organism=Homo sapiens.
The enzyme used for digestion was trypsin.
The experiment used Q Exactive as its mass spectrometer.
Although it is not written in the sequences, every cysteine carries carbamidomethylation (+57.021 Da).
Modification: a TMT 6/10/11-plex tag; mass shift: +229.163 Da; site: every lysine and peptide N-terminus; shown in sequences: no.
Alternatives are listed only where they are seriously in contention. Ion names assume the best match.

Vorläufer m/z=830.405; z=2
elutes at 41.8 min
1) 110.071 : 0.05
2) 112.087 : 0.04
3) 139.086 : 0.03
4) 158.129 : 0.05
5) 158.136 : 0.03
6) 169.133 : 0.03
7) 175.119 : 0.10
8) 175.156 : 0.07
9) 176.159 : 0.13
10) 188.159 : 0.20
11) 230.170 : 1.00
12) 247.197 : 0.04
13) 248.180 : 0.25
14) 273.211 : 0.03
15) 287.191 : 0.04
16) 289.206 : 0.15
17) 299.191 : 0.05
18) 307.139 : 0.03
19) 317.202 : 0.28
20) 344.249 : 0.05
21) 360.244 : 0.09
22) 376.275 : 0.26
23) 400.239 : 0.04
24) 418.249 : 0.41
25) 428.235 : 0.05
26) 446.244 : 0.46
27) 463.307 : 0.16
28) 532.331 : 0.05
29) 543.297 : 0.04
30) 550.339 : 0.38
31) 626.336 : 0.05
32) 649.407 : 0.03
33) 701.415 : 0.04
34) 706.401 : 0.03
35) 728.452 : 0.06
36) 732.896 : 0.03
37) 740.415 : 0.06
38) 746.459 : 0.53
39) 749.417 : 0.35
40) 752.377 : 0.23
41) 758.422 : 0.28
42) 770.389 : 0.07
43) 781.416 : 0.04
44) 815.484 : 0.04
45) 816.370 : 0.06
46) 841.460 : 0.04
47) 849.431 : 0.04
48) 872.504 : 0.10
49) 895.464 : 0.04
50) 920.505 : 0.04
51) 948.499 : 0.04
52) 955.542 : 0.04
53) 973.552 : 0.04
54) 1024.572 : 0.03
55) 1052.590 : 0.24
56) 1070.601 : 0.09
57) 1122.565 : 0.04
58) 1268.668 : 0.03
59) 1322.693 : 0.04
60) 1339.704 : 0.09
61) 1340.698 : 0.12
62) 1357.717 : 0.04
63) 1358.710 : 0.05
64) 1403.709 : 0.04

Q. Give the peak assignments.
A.
y_1 +K 376.275
y_2 +S 463.307
y_3 +S 550.339
y_4 +V 649.407
y_5 +P 746.459
b_1 +S 317.202
b_2 +E 446.244
b_3 +P 543.297
y_3-H2O 532.331
y_5-H2O 728.452
y_6-H3PO4 815.484
y_7-H3PO4 872.504
b_2-H2O 428.235
b_4-CH4SO 626.336
b_6-H3PO4 816.370
a_1 289.206
a_2 418.249
parent-H3PO4^2 781.416
intact tag 230.170

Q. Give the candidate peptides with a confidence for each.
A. SEPM[Oxidation]GS[Phospho]PVSSK (prob. 99%)

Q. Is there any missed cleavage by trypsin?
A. There are none.

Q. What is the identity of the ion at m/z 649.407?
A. m/z 649.407: y_4, the last 4 residues (VSSK), charge 1+.

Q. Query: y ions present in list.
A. y1, y2, y3, y4 and y5.

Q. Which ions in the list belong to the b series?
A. b1, b2 and b3.